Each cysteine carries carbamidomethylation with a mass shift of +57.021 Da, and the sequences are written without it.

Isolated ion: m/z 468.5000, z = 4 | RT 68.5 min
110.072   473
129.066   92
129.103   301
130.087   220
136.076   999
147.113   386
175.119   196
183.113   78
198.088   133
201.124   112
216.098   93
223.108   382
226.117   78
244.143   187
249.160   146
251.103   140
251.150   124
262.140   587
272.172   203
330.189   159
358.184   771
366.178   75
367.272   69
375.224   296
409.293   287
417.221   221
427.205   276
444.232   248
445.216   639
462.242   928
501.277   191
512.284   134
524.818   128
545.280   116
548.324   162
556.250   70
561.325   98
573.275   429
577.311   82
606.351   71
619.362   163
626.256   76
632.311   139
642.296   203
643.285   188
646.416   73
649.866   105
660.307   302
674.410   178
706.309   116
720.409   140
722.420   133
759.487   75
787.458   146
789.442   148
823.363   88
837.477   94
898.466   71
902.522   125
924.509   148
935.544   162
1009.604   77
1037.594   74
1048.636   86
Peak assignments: 147.113 y1 +K | 262.140 y2 +D | 375.224 y3 +L | 512.284 y4 +H | 722.420 y6 +PI | 935.544 y8 +GR | 1048.636 y9 +I | 524.818 y9^2+ | 606.351 y10^2+ +Y | 649.866 y11^2+ +S | 244.143 b2 +RS | 358.184 b3 +N | 445.216 b4 +S | 573.275 b5 +Q | 660.307 b6 +S | 823.363 b7 +Y | 129.103 y1-18 | 130.087 y1-17 | 427.205 b4-18 | 556.250 b5-17 | 642.296 b6-18 | 643.285 b6-17 | 330.189 a3 | 417.221 a4 | 545.280 a5 | 632.311 a6 | 198.088 internal SQ-18 | 216.098 internal SQ | 223.108 internal SY-28 | 251.103 internal SY | 251.150 internal IH | 366.178 internal HLD | 110.072 imm. H | 136.076 imm. Y
Match: RSNSQSYIGRPIHLDK [0.90]
Formula: C80H131N27O25; Explained intensity: 65%; Bond coverage: 12 of 15; Neutral mass: 1869.971 Da; Order taken from the database: R1-S2, G9-R10, P11-I12

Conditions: The sample originates from Homo sapiens. Sample conditions: strain: HEK293T; material: cells; method: Q Exactive, data-dependent MS/MS. Digested with trypsin. How were the ions fragmented? By HCD.